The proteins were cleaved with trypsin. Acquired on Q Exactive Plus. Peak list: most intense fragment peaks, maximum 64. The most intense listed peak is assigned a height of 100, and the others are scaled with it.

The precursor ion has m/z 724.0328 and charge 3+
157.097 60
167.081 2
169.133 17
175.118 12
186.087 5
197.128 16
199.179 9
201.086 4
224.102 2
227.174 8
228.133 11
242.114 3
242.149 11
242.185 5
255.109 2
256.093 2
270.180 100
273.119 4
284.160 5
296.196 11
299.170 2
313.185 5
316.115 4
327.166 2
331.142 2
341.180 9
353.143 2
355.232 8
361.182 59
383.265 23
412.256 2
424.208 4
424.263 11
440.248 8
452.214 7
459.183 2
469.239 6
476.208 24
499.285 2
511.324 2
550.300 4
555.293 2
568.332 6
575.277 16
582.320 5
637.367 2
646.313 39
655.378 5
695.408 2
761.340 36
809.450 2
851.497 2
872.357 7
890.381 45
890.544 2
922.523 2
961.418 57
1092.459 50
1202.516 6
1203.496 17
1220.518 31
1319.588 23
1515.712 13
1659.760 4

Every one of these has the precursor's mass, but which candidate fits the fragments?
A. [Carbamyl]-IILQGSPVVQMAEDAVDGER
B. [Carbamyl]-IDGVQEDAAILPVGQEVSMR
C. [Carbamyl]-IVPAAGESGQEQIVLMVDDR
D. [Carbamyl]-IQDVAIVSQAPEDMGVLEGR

[Carbamyl]-IILQGSPVVQMAEDAVDGER, listed as A.

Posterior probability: 0.90
Fragment assignments:
175.118 y1
361.182 y3
476.208 y4
575.277 y5
646.313 y6
761.340 y7
890.381 y8
961.418 y9
1092.459 y10
1220.518 y11
1319.588 y12
1515.712 y14
1659.760 y16
157.097 b1
270.180 b2
383.265 b3
511.324 b4
655.378 b6
851.497 b8
459.183 y4-NH3
1202.516 y11-H2O
1203.496 y11-NH3
637.367 b6-H2O
242.185 a2
169.133 PV-CO internal
186.087 QG internal
197.128 PV internal
199.179 IL-CO internal
201.086 AE internal
224.102 GSP-H2O internal
227.174 IL internal
228.133 VQ internal
242.114 GSP internal
242.149 LQ internal
255.109 QGS-H2O internal
273.119 QGS internal
284.160 SPV internal
296.196 PVV internal
299.170 LQG internal
316.115 AED internal
331.142 QMA internal
341.180 GSPV internal
355.232 ILQ internal
412.256 ILQG internal
555.293 PVVQM internal